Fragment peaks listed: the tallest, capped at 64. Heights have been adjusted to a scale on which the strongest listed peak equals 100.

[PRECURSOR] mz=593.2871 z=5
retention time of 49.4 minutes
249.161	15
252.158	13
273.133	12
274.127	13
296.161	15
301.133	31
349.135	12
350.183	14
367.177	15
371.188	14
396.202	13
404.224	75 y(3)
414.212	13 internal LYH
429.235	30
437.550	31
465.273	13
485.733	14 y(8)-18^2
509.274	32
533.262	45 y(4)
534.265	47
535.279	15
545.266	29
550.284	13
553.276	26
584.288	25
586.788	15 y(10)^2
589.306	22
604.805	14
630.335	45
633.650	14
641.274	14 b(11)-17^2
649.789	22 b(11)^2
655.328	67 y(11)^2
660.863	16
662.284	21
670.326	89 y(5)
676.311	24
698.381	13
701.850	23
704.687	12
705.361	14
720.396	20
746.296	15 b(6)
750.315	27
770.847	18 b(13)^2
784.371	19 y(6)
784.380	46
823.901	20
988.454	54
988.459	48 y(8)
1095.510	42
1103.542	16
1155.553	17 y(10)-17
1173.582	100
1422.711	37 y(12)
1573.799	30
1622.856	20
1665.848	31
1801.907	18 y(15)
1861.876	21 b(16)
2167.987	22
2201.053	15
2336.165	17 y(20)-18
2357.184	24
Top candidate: [Formyl]-SGC[Carbamidomethyl]LYHSTVQHELLHALGFNHEQTR
Match confidence: possible, 60%
Also possible: S[Formyl]GC[Carbamidomethyl]LYHSTVQHELLHALGFNHEQTR - unlikely, 15%
Measured neutral mass: 2961.399 Da

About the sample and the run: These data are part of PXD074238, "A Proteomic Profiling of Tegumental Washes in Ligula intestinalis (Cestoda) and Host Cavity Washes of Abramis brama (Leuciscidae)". Sample details: extract: PBS wash with protease inhibitors. Peptides were produced with trypsin as the protease. The experiment used timsTOF Pro as its mass spectrometer.